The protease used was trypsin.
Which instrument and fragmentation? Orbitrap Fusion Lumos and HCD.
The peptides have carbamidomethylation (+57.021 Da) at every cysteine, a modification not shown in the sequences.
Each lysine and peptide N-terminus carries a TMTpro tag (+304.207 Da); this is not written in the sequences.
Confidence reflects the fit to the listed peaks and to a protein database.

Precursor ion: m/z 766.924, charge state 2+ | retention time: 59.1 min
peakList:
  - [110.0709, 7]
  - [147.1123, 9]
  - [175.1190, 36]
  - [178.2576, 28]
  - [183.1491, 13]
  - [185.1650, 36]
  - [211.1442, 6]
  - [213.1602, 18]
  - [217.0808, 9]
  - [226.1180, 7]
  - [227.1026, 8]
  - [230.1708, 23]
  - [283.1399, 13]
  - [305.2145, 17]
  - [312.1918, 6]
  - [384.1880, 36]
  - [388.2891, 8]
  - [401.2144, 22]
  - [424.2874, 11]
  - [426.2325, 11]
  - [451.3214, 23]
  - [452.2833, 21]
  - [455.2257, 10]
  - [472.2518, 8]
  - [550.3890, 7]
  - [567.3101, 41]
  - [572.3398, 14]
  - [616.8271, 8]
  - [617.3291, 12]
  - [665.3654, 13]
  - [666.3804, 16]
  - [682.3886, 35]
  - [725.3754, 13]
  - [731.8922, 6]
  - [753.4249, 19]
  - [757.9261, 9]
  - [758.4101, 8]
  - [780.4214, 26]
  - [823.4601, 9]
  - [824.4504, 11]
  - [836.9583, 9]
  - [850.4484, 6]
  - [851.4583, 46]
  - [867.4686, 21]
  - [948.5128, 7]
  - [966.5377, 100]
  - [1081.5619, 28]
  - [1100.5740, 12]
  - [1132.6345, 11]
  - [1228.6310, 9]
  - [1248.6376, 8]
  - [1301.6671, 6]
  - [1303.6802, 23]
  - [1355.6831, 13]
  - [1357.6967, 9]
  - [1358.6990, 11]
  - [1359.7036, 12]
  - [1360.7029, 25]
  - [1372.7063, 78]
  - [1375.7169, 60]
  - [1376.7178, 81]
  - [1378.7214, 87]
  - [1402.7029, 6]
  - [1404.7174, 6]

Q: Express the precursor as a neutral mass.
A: It is 1531.833 Da, since (m/z − 1.00728) × 2 gives that value.

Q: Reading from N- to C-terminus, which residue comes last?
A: R = arginine.

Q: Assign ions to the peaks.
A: 966.5377 (y9+) | 851.4583 (b5+) | 567.3101 (b2+) | 175.1190 (y1+) | 384.1880 (y3-NH3+) | 682.3886 (y6+) | 1081.5619 (y10+) | 780.4214 (b4+) | 401.2144 (y3+) | 867.4686 (y8+) | 452.2833 (b1+) | 753.4249 (y7+) | 305.2145 (intact tag) | 666.3804 (b3+) | 283.1399 (int NAP) | 183.1491 (int PL-CO) | 665.3654 (y6-NH3+) | 1132.6345 (b8+) | 424.2874 (a1+) | 455.2257 (y4-NH3+) | 823.4601 (a5+) | 758.4101 (prec-NH3++) | 472.2518 (y4+) | 227.1026 (int PE) | 948.5128 (b6+) | 211.1442 (int PL) | 850.4484 (y8-NH3+)

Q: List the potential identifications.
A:
- FDVNAPLAPER, 99%

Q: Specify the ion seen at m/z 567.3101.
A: The identity of the m/z 567.3101 peak is b2+: the first 2 residues (FD), charge 1+.